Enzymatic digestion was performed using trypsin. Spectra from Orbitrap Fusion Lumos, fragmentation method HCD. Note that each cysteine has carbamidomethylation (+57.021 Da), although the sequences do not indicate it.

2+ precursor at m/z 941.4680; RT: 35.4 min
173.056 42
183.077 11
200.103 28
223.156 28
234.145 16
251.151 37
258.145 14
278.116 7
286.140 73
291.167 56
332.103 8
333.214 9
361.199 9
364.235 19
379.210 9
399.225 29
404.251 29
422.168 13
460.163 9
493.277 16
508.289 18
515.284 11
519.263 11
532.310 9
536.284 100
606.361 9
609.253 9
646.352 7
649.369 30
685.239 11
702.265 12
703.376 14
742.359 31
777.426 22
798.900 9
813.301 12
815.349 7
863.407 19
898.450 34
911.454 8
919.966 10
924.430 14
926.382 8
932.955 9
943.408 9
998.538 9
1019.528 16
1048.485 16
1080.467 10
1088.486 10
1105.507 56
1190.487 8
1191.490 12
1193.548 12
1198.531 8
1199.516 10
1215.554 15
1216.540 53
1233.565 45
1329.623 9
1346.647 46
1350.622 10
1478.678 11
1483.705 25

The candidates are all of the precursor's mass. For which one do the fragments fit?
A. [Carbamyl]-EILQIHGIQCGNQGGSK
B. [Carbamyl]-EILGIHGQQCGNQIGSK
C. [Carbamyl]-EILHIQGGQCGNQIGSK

C, i.e. [Carbamyl]-EILHIQGGQCGNQIGSK.

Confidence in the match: fairly confident
Ion assignments:
- b1, 173.06
- internal LH-CO, 223.16
- y2, 234.15
- internal LH, 251.15
- a2, 258.15
- b2, 286.14
- y3, 291.17
- internal CGN, 332.10
- internal ILH, 364.24
- internal HIQ, 379.21
- b3, 399.23
- y4, 404.25
- internal QCGN, 460.16
- a4, 508.29
- y5-NH3, 515.28
- y5, 532.31
- b4, 536.28
- y6, 646.35
- b5, 649.37
- y7, 703.38
- y14++, 742.36
- b6, 777.43
- y15++, 798.90
- y8, 863.41
- prec-NH3++, 932.96
- b9, 1019.53
- y10, 1048.49
- y11-NH3, 1088.49
- y11, 1105.51
- y12-H2O, 1215.55
- y12-NH3, 1216.54
- y12, 1233.57
- y13-NH3, 1329.62
- y13, 1346.65
- b12, 1350.62
- b13, 1478.68
- y14, 1483.71